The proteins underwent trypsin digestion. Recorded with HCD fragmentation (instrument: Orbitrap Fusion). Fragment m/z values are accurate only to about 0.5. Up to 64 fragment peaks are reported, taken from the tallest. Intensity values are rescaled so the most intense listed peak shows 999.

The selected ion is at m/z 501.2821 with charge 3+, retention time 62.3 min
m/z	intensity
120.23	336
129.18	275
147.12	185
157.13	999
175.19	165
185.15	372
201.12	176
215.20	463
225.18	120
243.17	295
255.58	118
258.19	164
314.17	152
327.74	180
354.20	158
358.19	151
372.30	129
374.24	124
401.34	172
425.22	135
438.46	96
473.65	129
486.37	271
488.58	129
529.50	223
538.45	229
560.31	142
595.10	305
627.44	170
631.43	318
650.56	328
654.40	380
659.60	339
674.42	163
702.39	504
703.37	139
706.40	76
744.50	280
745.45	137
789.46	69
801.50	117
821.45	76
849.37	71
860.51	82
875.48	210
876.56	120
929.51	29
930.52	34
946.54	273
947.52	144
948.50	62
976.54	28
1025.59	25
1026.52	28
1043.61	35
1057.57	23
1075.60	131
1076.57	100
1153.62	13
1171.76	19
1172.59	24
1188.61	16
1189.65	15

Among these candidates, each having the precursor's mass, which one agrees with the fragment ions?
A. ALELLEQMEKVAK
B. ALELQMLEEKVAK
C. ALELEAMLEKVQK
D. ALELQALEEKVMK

C. Series b and y, matched ions: 9 for A, 11 for B, 17 for C and 11 for D.

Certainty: 99%
Fragment matches: 147.12: y1+ +K | 374.24: y3+ +VQ | 631.43: y5+ +EK | 744.50: y6+ +L | 875.48: y7+ +M | 438.46: y7++ | 946.54: y8+ +A | 473.65: y8++ | 1075.60: y9+ +E | 538.45: y9++ | 1188.61: y10+ +L | 595.10: y10++ | 659.60: y11++ +E | 185.15: b2+ +AL | 314.17: b3+ +E | 627.44: b6+ +LEA | 258.19: y2-NH3+ | 929.51: y8-NH3+ | 1057.57: y9-H2O+ | 529.50: y9-H2O++ | 650.56: y11-H2O++ | 157.13: a2+ | 745.45: y6+ 13C | 876.56: y7+ 13C | 947.52: y8+ 13C | 1076.57: y9+ 13C